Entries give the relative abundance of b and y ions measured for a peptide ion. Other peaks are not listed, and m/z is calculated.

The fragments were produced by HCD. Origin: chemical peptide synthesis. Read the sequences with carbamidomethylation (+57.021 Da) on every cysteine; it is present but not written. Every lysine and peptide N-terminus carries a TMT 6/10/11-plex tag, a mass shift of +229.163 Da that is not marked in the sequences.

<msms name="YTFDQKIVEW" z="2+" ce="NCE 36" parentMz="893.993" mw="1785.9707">
<mass_to_charge>756.377 621.350 677.892 791.948 727.426 393.234 1031.609 494.281 884.435 1394.752 903.550 641.350 1293.704 1146.636 1241.693 1354.777 205.097</mass_to_charge>
<i>100.0 80.0 67.0 60.0 55.0 33.0 32.0 22.0 22.0 17.0 12.0 11.0 11.0 10.0 6.0 5.0 2.0</i>
<ion>"b4" "b6²⁺" "b7²⁺" "b9²⁺" "b8²⁺" "b1" "y6" "b2" "b5" "y9" "y5" "b3" "y8" "y7" "b6" "b7" "y1"</ion>
</msms>

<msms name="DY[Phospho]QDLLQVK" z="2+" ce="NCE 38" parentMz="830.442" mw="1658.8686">
<mass_to_charge>376.276 831.312 475.344 603.403 345.197 829.571 944.396 1057.480 1185.539 716.487 588.227 716.285 1284.607 944.598 1072.656 1315.686</mass_to_charge>
<i>100.0 97.0 58.0 51.0 45.0 40.0 40.0 40.0 33.0 28.0 16.0 14.0 13.0 12.0 5.0 5.0</i>
<ion>"y1" "b4" "y2" "y3" "b1" "y5" "b5" "b6" "b7" "y4" "b2" "b3" "b8" "y6" "y7" "y8"</ion>
</msms>

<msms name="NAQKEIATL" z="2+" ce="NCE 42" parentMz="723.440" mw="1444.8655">
<mass_to_charge>515.308 571.850 344.213 607.369 543.309 415.250 450.787 1029.609 233.150 657.893 903.571 1031.630 1102.667 132.102 900.567</mass_to_charge>
<i>100.0 34.0 28.0 24.0 21.0 16.0 13.0 5.0 4.0 4.0 4.0 3.0 3.0 2.0 2.0</i>
<ion>"b5²⁺" "b6²⁺" "b1" "b7²⁺" "b3" "b2" "b4²⁺" "b5" "y2" "b8²⁺" "y6" "y7" "y8" "y1" "b4"</ion>
</msms>

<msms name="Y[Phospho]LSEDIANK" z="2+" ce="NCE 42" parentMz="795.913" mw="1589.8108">
<mass_to_charge>473.200 917.385 376.276 561.356 490.319 674.440 586.284 802.359 1030.470 1005.541 673.316 789.467 1101.507 1118.625 1215.550 503.274</mass_to_charge>
<i>100.0 87.0 61.0 50.0 45.0 38.0 28.0 16.0 15.0 11.0 10.0 10.0 8.0 7.0 5.0 2.0</i>
<ion>"b1" "b5" "y1" "y3" "y2" "y4" "b2" "b4" "b6" "y7" "b3" "y5" "b7" "y8" "b8" "y7²⁺"</ion>
</msms>

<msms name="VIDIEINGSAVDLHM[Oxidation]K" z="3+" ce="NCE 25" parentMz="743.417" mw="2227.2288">
<mass_to_charge>376.276 888.481 387.231 799.476 660.370 853.470 330.689 523.311 912.560 557.350 444.744 494.278 715.387 1455.789 926.987 836.451 329.239 950.506 658.845 1026.603 1241.694 987.549 529.797 773.454 1340.762 1568.873 670.434 601.824 1083.625 442.323</mass_to_charge>
<i>100.0 76.0 57.0 57.0 52.0 48.0 46.0 46.0 43.0 33.0 27.0 26.0 26.0 26.0 25.0 22.0 19.0 19.0 17.0 17.0 17.0 16.0 14.0 13.0 13.0 13.0 12.0 11.0 10.0 9.0</i>
<ion>"y1" "y5" "y4²⁺" "b5" "y3" "b14²⁺" "y3²⁺" "y2" "b6" "b3" "y5²⁺" "y6²⁺" "y11²⁺" "b12" "b15²⁺" "y13²⁺" "b1" "y15²⁺" "y10²⁺" "b7" "b10" "y6" "y7²⁺" "y4" "b11" "b13" "b4" "y9²⁺" "b8" "b2"</ion>
</msms>